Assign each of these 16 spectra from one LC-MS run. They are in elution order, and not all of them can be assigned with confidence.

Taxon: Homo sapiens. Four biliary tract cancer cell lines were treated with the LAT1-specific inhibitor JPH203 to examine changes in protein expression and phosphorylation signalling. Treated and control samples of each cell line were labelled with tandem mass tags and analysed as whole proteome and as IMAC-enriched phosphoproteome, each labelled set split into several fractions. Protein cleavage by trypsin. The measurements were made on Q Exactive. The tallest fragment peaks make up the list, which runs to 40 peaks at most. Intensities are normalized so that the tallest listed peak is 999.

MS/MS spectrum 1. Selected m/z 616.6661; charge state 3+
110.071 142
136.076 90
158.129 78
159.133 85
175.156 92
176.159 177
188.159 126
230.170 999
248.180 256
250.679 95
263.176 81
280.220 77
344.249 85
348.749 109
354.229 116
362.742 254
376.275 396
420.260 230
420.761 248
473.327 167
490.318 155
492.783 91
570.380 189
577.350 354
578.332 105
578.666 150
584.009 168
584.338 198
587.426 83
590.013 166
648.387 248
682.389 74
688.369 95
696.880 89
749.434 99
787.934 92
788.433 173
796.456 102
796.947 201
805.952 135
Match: [+229.1629]-RRLS[+79.9663]YNTASNK[+229.1629] (prob. 95%)
Precursor error: -3.0 ppm; Taxon: Homo sapiens
Fragment assignments: imm. Y at 136.076, cleaved tag at 230.170, b2-NH3^2 at 263.176, b4-H3PO4^2 at 362.742, y1 at 376.275, y2 at 490.318, y3 at 577.350, prec-H3PO4^3 at 584.009, prec-H3PO4^3+i at 584.338, y4 at 648.387, y5 at 749.434

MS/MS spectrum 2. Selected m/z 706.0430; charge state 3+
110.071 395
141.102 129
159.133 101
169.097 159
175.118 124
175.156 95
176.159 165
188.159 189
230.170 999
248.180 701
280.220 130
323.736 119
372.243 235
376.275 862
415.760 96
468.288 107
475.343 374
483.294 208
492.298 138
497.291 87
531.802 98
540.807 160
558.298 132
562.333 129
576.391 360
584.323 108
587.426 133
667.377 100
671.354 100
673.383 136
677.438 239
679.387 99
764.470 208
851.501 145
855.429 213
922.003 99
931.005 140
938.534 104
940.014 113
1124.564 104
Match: [+229.1629]-K[+229.1629]SS[+79.9663]SYSSSSTTVK[+229.1629] (prob. 70%); [+229.1629]-K[+229.1629]S[+79.9663]SSYSSSSTTVK[+229.1629] (prob. 25%)
Taxon: Homo sapiens
Fragment assignments (best match): cleaved tag at 230.170, b3-H3PO4^2 at 372.243, y1 at 376.275, b4-H3PO4^2 at 415.760, y2 at 475.343, b5-H3PO4^2 at 497.291, b6-H3PO4^2 at 540.807, y3 at 576.391, b7-H3PO4^2 at 584.323, b1 at 587.426, b9-H3PO4^2 at 671.354, prec-H3PO4^3 at 673.383, y4 at 677.438, y5 at 764.470, y6 at 851.501, y7 at 938.534

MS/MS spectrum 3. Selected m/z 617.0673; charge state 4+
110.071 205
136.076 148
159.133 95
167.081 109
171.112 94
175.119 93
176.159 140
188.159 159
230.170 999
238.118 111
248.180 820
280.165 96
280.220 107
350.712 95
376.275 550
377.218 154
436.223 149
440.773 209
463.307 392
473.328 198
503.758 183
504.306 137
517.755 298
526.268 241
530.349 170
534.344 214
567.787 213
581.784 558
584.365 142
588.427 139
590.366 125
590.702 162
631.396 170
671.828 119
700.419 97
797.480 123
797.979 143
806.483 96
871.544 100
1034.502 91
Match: [+229.1629]-RHC[+57.0215]STYQPTPPLS[+79.9663]PASK[+229.1629] (prob. 70%); [+229.1629]-RHC[+57.0215]STYQPT[+79.9663]PPLSPASK[+229.1629] (prob. 25%)
Taxon: Homo sapiens
Fragment assignments (best match): imm. H at 110.071, imm. Y at 136.076, cleaved tag at 230.170, y5-H3PO4^2 at 350.712, y1 at 376.275, b5^2 at 436.223, y2 at 463.307, y8-H3PO4^2 at 504.306, b6^2 at 517.755, y3 at 534.344, b7^2 at 581.784, y4 at 631.396, b9-H2O^2 at 671.828, y5-H3PO4 at 700.419, b6 at 1034.502

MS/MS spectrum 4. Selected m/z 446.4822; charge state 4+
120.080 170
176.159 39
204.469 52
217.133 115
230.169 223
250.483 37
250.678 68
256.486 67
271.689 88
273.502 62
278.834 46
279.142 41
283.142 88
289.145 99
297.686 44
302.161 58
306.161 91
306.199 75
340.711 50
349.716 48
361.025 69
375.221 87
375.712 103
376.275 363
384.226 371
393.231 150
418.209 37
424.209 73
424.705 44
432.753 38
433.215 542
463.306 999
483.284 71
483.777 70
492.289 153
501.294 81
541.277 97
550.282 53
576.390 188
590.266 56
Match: [+229.1629]-RRS[+79.9663]SS[+79.9663]PFLSK[+229.1629] (prob. 75%); [+229.1629]-RRSS[+79.9663]S[+79.9663]PFLSK[+229.1629] (prob. 20%)
Taxon: Homo sapiens
Fragment assignments (best match): imm. F at 120.080, cleaved tag at 230.169, b2^2 at 271.689, b3-H3PO4^2 at 306.199, b4-H3PO4^2 at 349.716, y1 at 376.275, b5-H3PO4^2 at 433.215, y2 at 463.306, y3 at 576.390

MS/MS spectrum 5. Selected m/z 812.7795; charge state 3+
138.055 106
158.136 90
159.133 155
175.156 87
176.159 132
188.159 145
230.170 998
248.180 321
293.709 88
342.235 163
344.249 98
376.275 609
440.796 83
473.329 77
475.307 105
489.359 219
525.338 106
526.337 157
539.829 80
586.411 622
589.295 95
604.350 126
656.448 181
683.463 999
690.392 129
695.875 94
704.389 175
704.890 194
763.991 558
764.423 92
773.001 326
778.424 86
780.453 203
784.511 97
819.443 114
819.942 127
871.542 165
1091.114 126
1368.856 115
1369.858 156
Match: [+229.1629]-RK[+229.1629]HS[+79.9663]EEAEFTPPLK[+229.1629] (prob. 99%)
Precursor error: -0.6 ppm; Taxon: Homo sapiens
Fragment assignments: cleaved tag at 230.170, y3^2 at 293.709, y4^2 at 342.235, y1 at 376.275, b3^2 at 440.796, b4-H3PO4^2 at 475.307, y2 at 489.359, b5-H3PO4^2 at 539.829, y3 at 586.411, b6-H3PO4^2 at 604.350, y4 at 683.463, b8-H3PO4^2 at 704.389, b8-H3PO4^2+i at 704.890, y5 at 784.511

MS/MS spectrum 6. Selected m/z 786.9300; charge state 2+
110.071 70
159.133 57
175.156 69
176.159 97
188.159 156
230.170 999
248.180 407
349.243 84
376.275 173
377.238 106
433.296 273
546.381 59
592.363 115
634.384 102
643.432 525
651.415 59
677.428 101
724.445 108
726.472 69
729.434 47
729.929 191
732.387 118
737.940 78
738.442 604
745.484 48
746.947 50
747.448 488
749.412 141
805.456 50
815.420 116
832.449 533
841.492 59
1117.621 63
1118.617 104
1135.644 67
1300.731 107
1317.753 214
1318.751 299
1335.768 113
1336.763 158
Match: [+229.1629]-FTRDT[+79.9663]PLGK[+229.1629] (prob. 99%)
Precursor error: -1.5 ppm; Taxon: Homo sapiens
Fragment assignments: cleaved tag at 230.170, a1 at 349.243, y1 at 376.275, b1 at 377.238, y2 at 433.296, y3 at 546.381, b3 at 634.384, y4 at 643.432, y5-H3PO4 at 726.472, b4-NH3 at 732.387, prec-H3PO4^2 at 737.940, b4 at 749.412, b5-H3PO4 at 832.449, y6-H3PO4 at 841.492

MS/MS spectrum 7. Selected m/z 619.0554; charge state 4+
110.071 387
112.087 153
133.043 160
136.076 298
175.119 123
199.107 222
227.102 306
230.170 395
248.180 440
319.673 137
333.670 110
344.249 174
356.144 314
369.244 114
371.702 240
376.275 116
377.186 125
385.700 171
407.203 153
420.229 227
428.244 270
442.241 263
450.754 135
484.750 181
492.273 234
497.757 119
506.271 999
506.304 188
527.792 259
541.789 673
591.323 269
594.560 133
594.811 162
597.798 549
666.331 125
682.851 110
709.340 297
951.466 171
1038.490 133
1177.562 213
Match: [+229.1629]-RHC[+57.0215]SLQAVPEEIYRYS[+79.9663]R (prob. 99%)
Precursor error: -0.5 ppm; Taxon: Homo sapiens
Fragment assignments: imm. H at 110.071, imm. R-NH3 at 112.087, imm. C(cam) at 133.043, imm. Y at 136.076, y1 at 175.119, int. PE-CO at 199.107, int. PE at 227.102, cleaved tag at 230.170, b3-NH3^2 at 333.670, int. PEE at 356.144, b4-NH3^2 at 377.186, b4^2 at 385.700, y3-H3PO4 at 407.203, y6-H3PO4^2 at 420.229, b5^2 at 442.241, y7-H3PO4^2 at 484.750, b6-NH3^2 at 497.757, b6^2 at 506.271, b2-NH3 at 506.304, b7^2 at 541.789, b8^2 at 591.323, prec-H3PO4^4 at 594.560, prec-H3PO4^4+i at 594.811, y9-H3PO4^2 at 597.798, b3-NH3 at 666.331, y11-H3PO4^2 at 682.851

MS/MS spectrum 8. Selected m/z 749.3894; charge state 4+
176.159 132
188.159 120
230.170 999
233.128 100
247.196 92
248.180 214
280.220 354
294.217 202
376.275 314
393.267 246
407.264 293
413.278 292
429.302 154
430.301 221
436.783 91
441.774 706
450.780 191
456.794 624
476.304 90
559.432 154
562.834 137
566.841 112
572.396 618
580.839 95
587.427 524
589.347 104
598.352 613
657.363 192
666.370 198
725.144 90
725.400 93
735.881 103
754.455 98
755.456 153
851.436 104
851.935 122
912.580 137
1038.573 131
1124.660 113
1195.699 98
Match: [+229.1629]-K[+229.1629]PES[+79.9663]PYGNLC[+57.0215]DAPDSPRPVK[+229.1629] (prob. 98%)
Precursor error: -0.2 ppm; Taxon: Homo sapiens
Fragment assignments: cleaved tag at 230.170, b1^2 at 294.217, y1 at 376.275, b3^2 at 407.264, y5^2 at 413.278, b4-H3PO4^2 at 441.774, y6^2 at 456.794, a1 at 559.432, y8^2 at 562.834, y3 at 572.396, b1 at 587.427, y9-H2O^2 at 589.347, y9^2 at 598.352, b8-H3PO4^2 at 657.363, y11^2 at 735.881, b11-H3PO4^2 at 851.436, b11-H3PO4^2+i at 851.935, y6 at 912.580, y8 at 1124.660, y9 at 1195.699

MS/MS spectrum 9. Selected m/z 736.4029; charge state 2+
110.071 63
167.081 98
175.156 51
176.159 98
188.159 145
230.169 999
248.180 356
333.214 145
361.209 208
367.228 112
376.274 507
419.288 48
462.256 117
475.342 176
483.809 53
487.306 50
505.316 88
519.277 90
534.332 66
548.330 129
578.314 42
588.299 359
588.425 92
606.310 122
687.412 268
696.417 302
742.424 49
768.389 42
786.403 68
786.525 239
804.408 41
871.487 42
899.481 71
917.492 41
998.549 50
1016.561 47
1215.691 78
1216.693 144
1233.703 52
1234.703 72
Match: [+229.1629]-MTGS[+79.9663]PTLVK[+229.1629] (prob. 90%); [+229.1629]-MTGSPT[+79.9663]LVK[+229.1629] (prob. 5%)
Precursor error: -0.7 ppm; Taxon: Homo sapiens
Fragment assignments (best match): cleaved tag at 230.169, a1 at 333.214, b1 at 361.209, y1 at 376.274, b2 at 462.256, y2 at 475.342, b3 at 519.277, b4-H3PO4 at 588.299, y3 at 588.425, prec-H3PO4^2 at 687.412, b6-H3PO4 at 786.403, y5 at 786.525, b7-H3PO4 at 899.481, b8-H3PO4 at 998.549

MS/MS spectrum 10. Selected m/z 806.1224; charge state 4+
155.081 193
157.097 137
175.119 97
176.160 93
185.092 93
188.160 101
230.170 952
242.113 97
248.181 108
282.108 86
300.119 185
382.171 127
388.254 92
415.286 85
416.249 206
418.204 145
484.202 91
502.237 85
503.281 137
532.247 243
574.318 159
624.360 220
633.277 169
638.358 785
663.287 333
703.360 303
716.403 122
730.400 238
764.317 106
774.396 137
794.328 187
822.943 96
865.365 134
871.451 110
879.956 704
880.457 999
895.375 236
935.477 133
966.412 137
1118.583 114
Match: [+229.1629]-WSAEASGK[+229.1629]PSPSDPGSGTATMMNS[+79.9663]SSR (prob. 35%); [+229.1629]-WSAEASGK[+229.1629]PSPSDPGSGTATMMNSSS[+79.9663]R (prob. 30%); [+229.1629]-WSAEASGK[+229.1629]PSPSDPGSGTATMMNSS[+79.9663]SR (prob. 30%)
Taxon: Homo sapiens
Fragment assignments (best match): int. PG at 155.081, int. PS-CO at 157.097, y1 at 175.119, int. PS at 185.092, cleaved tag at 230.170, int. PGS at 242.113, int. PSD-H2O at 282.108, int. PSD at 300.119, a1 at 388.254, int. GK[+229.1629] at 415.286, b1 at 416.249, y4-H3PO4 at 418.204, int. PSPSD at 484.202, b2 at 503.281, y5-H3PO4 at 532.247, b3 at 574.318, b8^2 at 638.358, y6-H3PO4 at 663.287, b4 at 703.360, b10^2 at 730.400, b5 at 774.396, y7-H3PO4 at 794.328, b13-NH3^2 at 871.451, b13^2 at 879.956, b13^2+i at 880.457, y8-H3PO4 at 895.375, y9-H3PO4 at 966.412

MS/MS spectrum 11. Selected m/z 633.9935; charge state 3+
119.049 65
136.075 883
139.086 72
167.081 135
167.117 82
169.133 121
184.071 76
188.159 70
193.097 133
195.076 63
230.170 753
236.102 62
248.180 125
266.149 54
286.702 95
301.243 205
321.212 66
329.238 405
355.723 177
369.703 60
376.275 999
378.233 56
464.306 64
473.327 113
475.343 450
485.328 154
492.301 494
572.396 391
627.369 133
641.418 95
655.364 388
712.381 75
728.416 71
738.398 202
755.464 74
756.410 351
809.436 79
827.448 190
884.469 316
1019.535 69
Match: [+229.1629]-VYYTAGYNS[+79.9663]PVK[+229.1629] (prob. 99%)
Precursor error: +0.1 ppm; Taxon: Homo sapiens
Fragment assignments: imm. Y at 136.075, cleaved tag at 230.170, y3^2 at 286.702, a1 at 301.243, y4-H3PO4^2 at 321.212, b1 at 329.238, y1 at 376.275, y5-H3PO4^2 at 378.233, a2 at 464.306, y2 at 475.343, b2 at 492.301, y3 at 572.396, a3 at 627.369, y4-H3PO4 at 641.418, b3 at 655.364, a4 at 728.416, b4-H2O at 738.398, y5-H3PO4 at 755.464, b4 at 756.410, b5-H2O at 809.436, b5 at 827.448, b6 at 884.469

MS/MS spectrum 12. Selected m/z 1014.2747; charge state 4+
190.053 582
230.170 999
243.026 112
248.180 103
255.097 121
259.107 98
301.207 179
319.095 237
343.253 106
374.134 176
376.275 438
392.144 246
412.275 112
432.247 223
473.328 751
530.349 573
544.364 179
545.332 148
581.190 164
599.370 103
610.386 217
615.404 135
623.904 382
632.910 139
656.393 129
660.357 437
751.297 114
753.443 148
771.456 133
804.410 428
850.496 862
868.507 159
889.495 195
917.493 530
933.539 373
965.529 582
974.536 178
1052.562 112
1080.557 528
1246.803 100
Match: [+42.0106]-M[+15.9949]EFDLGAALEPTSQK[+229.1629]PGVGAGHGGDPK[+229.1629]LS[+79.9663]PHK[+229.1629] (prob. 60%); none of these (prob. 40%)
Fragment assignments: b1 at 190.053, cleaved tag at 230.170, b2-CH4SO at 255.097, b2 at 319.095, y1 at 376.275, b4 at 581.190, y3 at 610.386, y7-H3PO4^2 at 623.904, b6 at 751.297, y7-H3PO4 at 1246.803

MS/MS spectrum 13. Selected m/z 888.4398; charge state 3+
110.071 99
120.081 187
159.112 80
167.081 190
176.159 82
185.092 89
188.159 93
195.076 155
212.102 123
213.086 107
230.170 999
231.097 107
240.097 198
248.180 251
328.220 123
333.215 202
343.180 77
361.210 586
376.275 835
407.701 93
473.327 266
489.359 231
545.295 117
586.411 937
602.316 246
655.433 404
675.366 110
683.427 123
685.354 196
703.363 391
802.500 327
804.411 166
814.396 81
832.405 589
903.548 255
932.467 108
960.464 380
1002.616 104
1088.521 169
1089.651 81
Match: [+229.1629]-MPSGTEQQTEGTSVTFS[+79.9663]PLK[+229.1629] (prob. 99%)
Precursor error: +0.3 ppm; Taxon: Homo sapiens
Fragment assignments: imm. F at 120.081, int. PS-H2O at 167.081, int. PS at 185.092, int. TE-H2O at 213.086, cleaved tag at 230.170, int. TE at 231.097, y4-H3PO4^2 at 328.220, a1 at 333.215, b1 at 361.210, y1 at 376.275, y2 at 489.359, b3 at 545.295, y3 at 586.411, b4 at 602.316, y4-H3PO4 at 655.433, a5 at 675.366, b5-H2O at 685.354, b5 at 703.363, y5-H3PO4 at 802.500, a6 at 804.411, b6-H2O at 814.396, b6 at 832.405, y6-H3PO4 at 903.548, a7 at 932.467, b7 at 960.464, y7-H3PO4 at 1002.616, b8 at 1088.521, y8-H3PO4 at 1089.651

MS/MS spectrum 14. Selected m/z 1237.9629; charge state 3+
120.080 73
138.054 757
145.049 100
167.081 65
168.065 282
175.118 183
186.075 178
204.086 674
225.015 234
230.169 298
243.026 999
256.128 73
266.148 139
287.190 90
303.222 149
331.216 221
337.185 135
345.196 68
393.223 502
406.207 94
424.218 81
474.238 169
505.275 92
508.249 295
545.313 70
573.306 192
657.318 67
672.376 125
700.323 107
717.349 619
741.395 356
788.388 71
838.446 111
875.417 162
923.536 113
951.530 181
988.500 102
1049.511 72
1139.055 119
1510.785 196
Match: [+229.1629]-DEVVS[+79.9663]PLPSALQGPSGSLSAPPAASVISAPPSSSSR (prob. 90%)
Precursor error: +1.7 ppm; Taxon: Homo sapiens
Fragment assignments: y1 at 175.118, cleaved tag at 230.169, int. PSA at 256.128, int. APP at 266.148, int. APPA at 337.185, b1 at 345.196, int. PPAAS at 424.218, b2 at 474.238, a3 at 545.313, b3 at 573.306, b4 at 672.376, y7-NH3 at 700.323, y7 at 717.349, b5-H3PO4 at 741.395, y8 at 788.388, b6-H3PO4 at 838.446, y9 at 875.417, b7-H3PO4 at 951.530, y10 at 988.500, b7 at 1049.511, y16 at 1510.785

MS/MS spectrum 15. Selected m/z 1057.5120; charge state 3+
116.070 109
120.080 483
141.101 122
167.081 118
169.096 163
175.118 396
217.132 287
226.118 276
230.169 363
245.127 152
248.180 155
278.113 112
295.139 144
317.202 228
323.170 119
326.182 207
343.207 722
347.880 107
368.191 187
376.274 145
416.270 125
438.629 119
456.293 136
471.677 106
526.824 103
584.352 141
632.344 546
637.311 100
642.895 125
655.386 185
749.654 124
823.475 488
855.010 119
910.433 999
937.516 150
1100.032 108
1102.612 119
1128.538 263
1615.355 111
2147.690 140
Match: [+229.1629]-SVTDYDFAPFLNNS[+79.9663]PQQNPAAQIPAR (prob. 90%)
Precursor error: +2.2 ppm; Taxon: Homo sapiens
Fragment assignments: imm. F at 120.080, int. AP-CO at 141.101, int. AP at 169.096, y1 at 175.118, int. PF-CO at 217.132, int. PQ at 226.118, cleaved tag at 230.169, int. PF at 245.127, b1 at 317.202, y3-NH3 at 326.182, y3 at 343.207, int. PAAQ at 368.191, b2 at 416.270, y4 at 456.293, y5 at 584.352, b4 at 632.344, y6 at 655.386, y8 at 823.475, b6 at 910.433, y9 at 937.516, b8 at 1128.538

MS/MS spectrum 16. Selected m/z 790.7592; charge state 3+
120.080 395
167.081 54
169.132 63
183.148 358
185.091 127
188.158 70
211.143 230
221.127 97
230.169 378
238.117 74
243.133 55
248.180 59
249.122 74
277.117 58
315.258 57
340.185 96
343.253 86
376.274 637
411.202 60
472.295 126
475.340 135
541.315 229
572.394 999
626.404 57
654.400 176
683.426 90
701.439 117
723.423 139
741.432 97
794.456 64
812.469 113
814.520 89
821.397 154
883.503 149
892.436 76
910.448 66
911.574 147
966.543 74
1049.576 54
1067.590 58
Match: [+229.1629]-LES[+79.9663]LSAATTFEPLEPVK[+229.1629] (prob. 99%)
Precursor error: +0.9 ppm; Taxon: Homo sapiens
Fragment assignments: imm. F at 120.080, int. PL-CO at 183.148, int. PL at 211.143, int. TF-CO at 221.127, cleaved tag at 230.169, int. LE at 243.133, int. TF at 249.122, int. FE at 277.117, a1 at 315.258, int. EPL at 340.185, b1 at 343.253, y1 at 376.274, b2 at 472.295, y2 at 475.340, b3-H3PO4 at 541.315, y3 at 572.394, b4-H3PO4 at 654.400, y4-H2O at 683.426, y4 at 701.439, b5-H3PO4 at 741.432, b6-H3PO4 at 812.469, y5 at 814.520, b5-H2O at 821.397, b7-H3PO4 at 883.503, b6-H2O at 892.436, b6 at 910.448, y6 at 911.574